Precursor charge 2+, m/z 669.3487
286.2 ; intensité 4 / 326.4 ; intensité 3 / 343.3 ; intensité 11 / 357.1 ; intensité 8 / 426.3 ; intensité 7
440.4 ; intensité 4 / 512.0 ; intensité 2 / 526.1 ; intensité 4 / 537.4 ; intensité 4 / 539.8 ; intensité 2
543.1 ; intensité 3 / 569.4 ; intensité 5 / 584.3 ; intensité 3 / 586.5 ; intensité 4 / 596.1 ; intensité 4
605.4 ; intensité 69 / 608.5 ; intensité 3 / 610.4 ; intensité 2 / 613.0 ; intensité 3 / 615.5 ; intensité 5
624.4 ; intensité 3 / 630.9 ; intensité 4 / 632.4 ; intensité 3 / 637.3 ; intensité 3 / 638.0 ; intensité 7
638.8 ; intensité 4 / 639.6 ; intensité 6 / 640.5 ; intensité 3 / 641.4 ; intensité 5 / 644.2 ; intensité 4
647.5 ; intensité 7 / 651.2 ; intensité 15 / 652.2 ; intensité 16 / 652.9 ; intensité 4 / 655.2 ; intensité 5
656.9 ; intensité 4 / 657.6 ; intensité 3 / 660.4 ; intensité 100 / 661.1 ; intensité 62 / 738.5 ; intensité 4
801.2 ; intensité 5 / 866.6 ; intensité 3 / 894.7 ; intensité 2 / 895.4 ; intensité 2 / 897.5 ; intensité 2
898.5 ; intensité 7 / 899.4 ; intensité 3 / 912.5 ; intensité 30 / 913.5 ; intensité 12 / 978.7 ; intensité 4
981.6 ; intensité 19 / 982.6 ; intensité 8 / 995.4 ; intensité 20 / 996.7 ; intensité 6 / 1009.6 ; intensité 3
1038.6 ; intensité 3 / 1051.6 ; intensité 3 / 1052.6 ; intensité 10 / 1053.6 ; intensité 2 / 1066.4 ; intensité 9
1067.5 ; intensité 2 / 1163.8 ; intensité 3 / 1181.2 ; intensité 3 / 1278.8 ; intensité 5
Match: TP[Oxidation]QP[Oxidation]RAAPSQPR [very low]; or TP[Oxidation]QPRAAP[Oxidation]SQPR [very low]
Localization is not certain.
Neutral mass: 1336.683 Da
Peak identities, assuming the first: 660.4 -> precursor-H2O++; 661.1 -> precursor-NH3++; 995.4 -> y_9; 343.3 -> b_3; 1066.4 -> b_10; 637.3 -> y_6-H2O; 1067.5 -> b_10 iso1

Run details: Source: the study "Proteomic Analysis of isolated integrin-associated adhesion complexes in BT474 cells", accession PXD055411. Source organism: Homo sapiens. Recorded for this sample: strain: BT474; material: isolated integrin-associated adhesion complexes. The data come from LTQ FT. Expect fragment mass errors of up to 0.5 m/z.